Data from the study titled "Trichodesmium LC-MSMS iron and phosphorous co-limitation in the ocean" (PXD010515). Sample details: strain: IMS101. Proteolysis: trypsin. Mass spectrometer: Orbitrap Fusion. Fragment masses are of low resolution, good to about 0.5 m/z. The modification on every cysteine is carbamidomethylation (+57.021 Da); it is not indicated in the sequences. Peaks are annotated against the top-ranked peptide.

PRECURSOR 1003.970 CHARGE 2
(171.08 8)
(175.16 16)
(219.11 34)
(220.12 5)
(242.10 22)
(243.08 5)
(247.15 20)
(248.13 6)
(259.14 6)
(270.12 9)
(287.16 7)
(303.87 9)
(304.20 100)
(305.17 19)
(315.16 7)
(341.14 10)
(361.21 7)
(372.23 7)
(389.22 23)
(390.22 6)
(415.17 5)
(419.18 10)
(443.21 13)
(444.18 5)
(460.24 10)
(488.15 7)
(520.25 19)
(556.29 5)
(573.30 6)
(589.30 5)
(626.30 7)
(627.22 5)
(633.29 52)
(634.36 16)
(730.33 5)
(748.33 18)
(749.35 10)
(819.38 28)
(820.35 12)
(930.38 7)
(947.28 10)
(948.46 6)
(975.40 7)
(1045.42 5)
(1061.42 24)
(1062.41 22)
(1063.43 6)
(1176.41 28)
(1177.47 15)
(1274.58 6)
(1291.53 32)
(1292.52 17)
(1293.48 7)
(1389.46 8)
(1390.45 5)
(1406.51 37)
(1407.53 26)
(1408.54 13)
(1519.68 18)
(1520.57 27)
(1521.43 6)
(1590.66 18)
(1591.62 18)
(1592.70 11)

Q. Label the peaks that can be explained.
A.
m/z 175.16: y1
m/z 219.11: a2
m/z 247.15: b2
m/z 304.20: y2 or b3
m/z 389.22: a4
m/z 419.18: y3
m/z 460.24: a5
m/z 488.15: b5
m/z 520.25: y4
m/z 573.30: a6
m/z 633.29: y5
m/z 634.36: y5 13C
m/z 730.33: y6-H2O
m/z 748.33: y6
m/z 749.35: y6 13C
m/z 819.38: y7
m/z 820.35: y7 13C
m/z 947.28: y8
m/z 948.46: y8 13C
m/z 1061.42: y9
m/z 1176.41: y10
m/z 1177.47: y10 13C
m/z 1274.58: y11-NH3
m/z 1291.53: y11
m/z 1292.52: y11 13C
m/z 1389.46: y12-NH3
m/z 1390.45: y12-NH3 13C
m/z 1406.51: y12
m/z 1407.53: y12 13C
m/z 1519.68: y13
m/z 1590.66: y14
m/z 1591.62: y14 13C

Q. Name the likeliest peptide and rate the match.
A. FVGLALDDDNQADLTDER
Estimated confidence: secure

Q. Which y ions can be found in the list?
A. y1, y3, y4, y5, y6, y7, y8, y9, y10, y11, y12, y13 and y14.

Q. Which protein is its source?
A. Flavodoxin (fld, O52659), residues 140 to 157.

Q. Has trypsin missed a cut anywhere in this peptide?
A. The peptide contains none.

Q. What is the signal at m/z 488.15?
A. The identity of the m/z 488.15 peak is b5: the first 5 residues (FVGLA), charge 1+.